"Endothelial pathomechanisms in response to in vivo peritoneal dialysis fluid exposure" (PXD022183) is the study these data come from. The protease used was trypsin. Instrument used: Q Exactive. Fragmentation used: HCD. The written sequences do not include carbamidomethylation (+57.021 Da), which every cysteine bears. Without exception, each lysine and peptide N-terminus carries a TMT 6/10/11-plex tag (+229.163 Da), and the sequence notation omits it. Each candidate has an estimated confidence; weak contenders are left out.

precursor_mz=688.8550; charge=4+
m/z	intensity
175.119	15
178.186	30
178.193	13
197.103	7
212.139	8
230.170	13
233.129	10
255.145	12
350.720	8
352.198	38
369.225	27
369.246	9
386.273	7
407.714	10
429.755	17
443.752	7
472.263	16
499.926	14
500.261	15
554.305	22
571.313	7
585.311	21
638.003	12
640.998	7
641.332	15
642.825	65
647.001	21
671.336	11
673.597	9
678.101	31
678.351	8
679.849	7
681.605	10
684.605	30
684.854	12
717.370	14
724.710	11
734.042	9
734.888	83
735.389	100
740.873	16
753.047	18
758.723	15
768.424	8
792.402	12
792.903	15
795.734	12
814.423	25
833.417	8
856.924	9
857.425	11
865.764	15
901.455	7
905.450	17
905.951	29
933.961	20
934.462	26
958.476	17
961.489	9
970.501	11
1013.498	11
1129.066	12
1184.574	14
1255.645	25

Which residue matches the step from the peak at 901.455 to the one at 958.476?
Here the gap is 57.021, a match for glycine (G) with its residue mass of 57.021.

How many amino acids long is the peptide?
25 residues.

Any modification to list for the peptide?
Nope.

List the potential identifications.
- RPSGTGTGPEDGRPSLGSPYGQPPR | 99%

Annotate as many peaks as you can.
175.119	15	y1
178.186	30	?
178.193	13	?
197.103	7	?
212.139	8	?
230.170	13	tag ion
233.129	10	?
255.145	12	y2-17
350.720	8	?
352.198	38	y3-17
369.225	27	y3
369.246	9	?
386.273	7	b1
407.714	10	y7^2
429.755	17	?
443.752	7	b7^2
472.263	16	b8^2
499.926	14	b13^3
500.261	15	b13^3 isotope
554.305	22	y5
571.313	7	?
585.311	21	b10^2
638.003	12	?
640.998	7	?
641.332	15	?
642.825	65	b11^2
647.001	21	b18^3
671.336	11	b12^2
673.597	9	?
678.101	31	?
678.351	8	?
679.849	7	?
681.605	10	?
684.605	30	precursor-17^4
684.854	12	precursor-17^4 isotope
717.370	14	y6
724.710	11	?
734.042	9	?
734.888	83	y14^2
735.389	100	y14^2 isotope
740.873	16	b13-17^2
753.047	18	?
758.723	15	?
768.424	8	b6-17
792.402	12	y15^2
792.903	15	y15^2 isotope
795.734	12	?
814.423	25	y7
833.417	8	?
856.924	9	y16^2
857.425	11	y16^2 isotope
865.764	15	?
901.455	7	y8
905.450	17	y17^2
905.951	29	y17^2 isotope
933.961	20	y18^2
934.462	26	y18^2 isotope
958.476	17	y9
961.489	9	b18-17^2
970.501	11	?
1013.498	11	?
1129.066	12	?
1184.574	14	?
1255.645	25	y12

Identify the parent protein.
PDZ and LIM domain protein 4 (PDLIM4, P50479), residues 118 to 142.